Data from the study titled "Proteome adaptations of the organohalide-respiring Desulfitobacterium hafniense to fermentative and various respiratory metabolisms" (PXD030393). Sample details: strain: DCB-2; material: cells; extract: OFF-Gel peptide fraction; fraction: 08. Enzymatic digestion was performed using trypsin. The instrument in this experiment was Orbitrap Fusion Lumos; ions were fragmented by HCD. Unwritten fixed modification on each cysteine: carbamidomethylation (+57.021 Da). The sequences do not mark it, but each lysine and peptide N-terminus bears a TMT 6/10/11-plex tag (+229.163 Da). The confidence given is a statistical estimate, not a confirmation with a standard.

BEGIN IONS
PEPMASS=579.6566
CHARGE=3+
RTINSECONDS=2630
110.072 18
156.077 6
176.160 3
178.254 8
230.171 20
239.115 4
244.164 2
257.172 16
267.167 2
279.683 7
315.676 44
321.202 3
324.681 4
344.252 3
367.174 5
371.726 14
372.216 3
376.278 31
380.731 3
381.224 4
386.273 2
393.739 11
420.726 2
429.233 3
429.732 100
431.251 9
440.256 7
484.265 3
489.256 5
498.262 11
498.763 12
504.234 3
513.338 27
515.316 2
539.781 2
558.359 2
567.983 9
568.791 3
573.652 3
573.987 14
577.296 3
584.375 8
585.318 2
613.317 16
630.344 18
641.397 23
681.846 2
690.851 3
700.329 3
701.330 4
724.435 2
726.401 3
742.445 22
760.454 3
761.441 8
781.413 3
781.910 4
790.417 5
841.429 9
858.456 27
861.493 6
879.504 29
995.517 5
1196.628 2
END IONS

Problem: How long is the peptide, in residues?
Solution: Residue count: 11.

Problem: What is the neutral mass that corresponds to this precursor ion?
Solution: Neutral mass = 3 × (m/z − 1.00728) = 1735.948 Da.

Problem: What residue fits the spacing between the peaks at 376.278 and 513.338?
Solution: Subtraction gives 137.060, which matches the residue mass of histidine (H) (137.059).

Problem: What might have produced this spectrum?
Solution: REDLN(deam)HTGAHK
P(correct): 0.99

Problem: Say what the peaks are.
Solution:
m/z 376.278: y1
m/z 513.338: y2
m/z 257.172: y2++
m/z 584.375: y3
m/z 641.397: y4
m/z 321.202: y4++
m/z 742.445: y5
m/z 371.726: y5++
m/z 879.504: y6
m/z 440.256: y6++
m/z 386.273: b1
m/z 515.316: b2
m/z 630.344: b3
m/z 315.676: b3++
m/z 372.216: b4++
m/z 858.456: b5
m/z 429.732: b5++
m/z 995.517: b6
m/z 498.262: b6++
m/z 577.296: b8++
m/z 724.435: y5-H2O
m/z 861.493: y6-H2O
m/z 431.251: y6-H2O++
m/z 613.317: b3-NH3
m/z 726.401: b4-NH3
m/z 841.429: b5-NH3
m/z 420.726: b5-H2O++
m/z 489.256: b6-H2O++
m/z 539.781: b7-H2O++
m/z 573.652: precursor-H2O+++
m/z 239.115: internal HT
m/z 367.174: internal HTGA
m/z 110.072: H immonium
m/z 230.171: cleaved tag
m/z 498.763: b6++ 13C

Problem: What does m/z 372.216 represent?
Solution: What appears at m/z 372.216 is b4++, namely the first 4 residues (REDL), charge 2+.

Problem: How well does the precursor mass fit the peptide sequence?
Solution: Expected m/z 579.6530; deviation +6.2 ppm.

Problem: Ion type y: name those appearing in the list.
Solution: y1, y2, y3, y4, y5 and y6.